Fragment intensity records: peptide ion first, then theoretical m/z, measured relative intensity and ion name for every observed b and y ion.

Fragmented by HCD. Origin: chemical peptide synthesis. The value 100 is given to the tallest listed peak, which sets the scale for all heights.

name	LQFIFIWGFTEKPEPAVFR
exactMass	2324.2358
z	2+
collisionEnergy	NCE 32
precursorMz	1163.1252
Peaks
| 175.119 | 13 | y1
| 242.150 | 79 | b2
| 322.187 | 7 | y2
| 389.218 | 100 | b3
| 421.256 | 3 | y3
| 502.302 | 32 | b4
| 589.346 | 53 | y5
| 649.371 | 40 | b5
| 689.362 | 5 | y12^2
| 762.455 | 15 | b6
| 782.401 | 21 | y13^2
| 815.441 | 76 | y7
| 838.943 | 8 | y14^2
| 912.478 | 18 | y15^2
| 943.536 | 36 | y8
| 948.534 | 8 | b7
| 969.020 | 7 | y16^2
| 1005.556 | 7 | b8
| 1042.554 | 15 | y17^2
| 1072.579 | 14 | y9
| 1173.626 | 26 | y10
| 1320.695 | 17 | y11
| 1377.716 | 65 | y12
| 1563.795 | 46 | y13
| 1676.880 | 7 | y14
| 1823.948 | 3 | y15
//

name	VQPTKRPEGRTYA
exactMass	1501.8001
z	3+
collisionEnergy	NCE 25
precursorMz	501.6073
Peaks
| 228.134 | 16 | b2
| 355.719 | 1 | b6^2
| 426.235 | 6 | b4
| 539.294 | 1 | y9^2
| 567.289 | 1 | y5
| 589.817 | 1 | y10^2
| 638.344 | 100 | y11^2
| 702.373 | 1 | y12^2
| 793.384 | 1 | y7
//

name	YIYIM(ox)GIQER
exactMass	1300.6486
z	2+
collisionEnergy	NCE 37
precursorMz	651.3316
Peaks
| 175.119 | 40 | y1
| 277.155 | 100 | b2
| 304.162 | 11 | y2
| 375.184 | 3 | y6^2
| 431.726 | 3 | y7^2
| 432.220 | 23 | y3
| 440.218 | 17 | b3
| 545.304 | 10 | y4
| 553.302 | 1 | b4
| 602.326 | 90 | y5
| 749.361 | 60 | y6
| 862.445 | 20 | y7
| 1025.508 | 24 | y8
| 1138.593 | 1 | y9
//